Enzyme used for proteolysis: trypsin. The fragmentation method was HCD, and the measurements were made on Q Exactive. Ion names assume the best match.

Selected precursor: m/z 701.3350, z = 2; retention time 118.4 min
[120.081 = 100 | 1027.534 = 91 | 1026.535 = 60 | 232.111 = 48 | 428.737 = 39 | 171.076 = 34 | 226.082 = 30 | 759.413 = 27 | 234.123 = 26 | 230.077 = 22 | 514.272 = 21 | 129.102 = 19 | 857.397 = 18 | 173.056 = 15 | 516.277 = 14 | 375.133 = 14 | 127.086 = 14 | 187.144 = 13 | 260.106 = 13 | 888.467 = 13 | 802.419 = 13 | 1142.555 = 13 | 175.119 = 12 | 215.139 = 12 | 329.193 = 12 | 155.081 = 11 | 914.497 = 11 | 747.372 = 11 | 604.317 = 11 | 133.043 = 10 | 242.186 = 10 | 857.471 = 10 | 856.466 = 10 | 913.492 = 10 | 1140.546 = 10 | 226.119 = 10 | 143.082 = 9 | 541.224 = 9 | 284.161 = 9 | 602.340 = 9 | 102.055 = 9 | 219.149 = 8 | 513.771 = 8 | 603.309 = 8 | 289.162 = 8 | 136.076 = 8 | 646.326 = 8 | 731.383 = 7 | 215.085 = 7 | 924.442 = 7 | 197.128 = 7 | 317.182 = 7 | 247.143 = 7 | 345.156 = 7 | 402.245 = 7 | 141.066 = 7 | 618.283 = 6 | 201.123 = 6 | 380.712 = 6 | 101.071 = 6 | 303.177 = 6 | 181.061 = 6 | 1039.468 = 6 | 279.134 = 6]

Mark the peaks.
{"101.071": "imm(Q)", "102.055": "imm(E)", "133.043": "a(1)", "175.119": "y(1)", "232.111": "a(2)", "260.106": "b(2)", "303.177": "y(2)", "375.133": "b(3)", "514.272": "y(8) 2+", "602.340": "y(4)", "731.383": "y(5)", "802.419": "y(6)", "1027.534": "y(8)", "1142.555": "y(9)"}

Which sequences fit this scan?
  C[+57.0215]VDPQAEWIQR, probability 99%

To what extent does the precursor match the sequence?
Using the theoretical m/z of 701.3326, one obtains an error of +3.4 ppm.

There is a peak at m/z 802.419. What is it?
m/z 802.419 is labelled y(6), which refers to the last 6 residues (AEWIQR), charge 1+.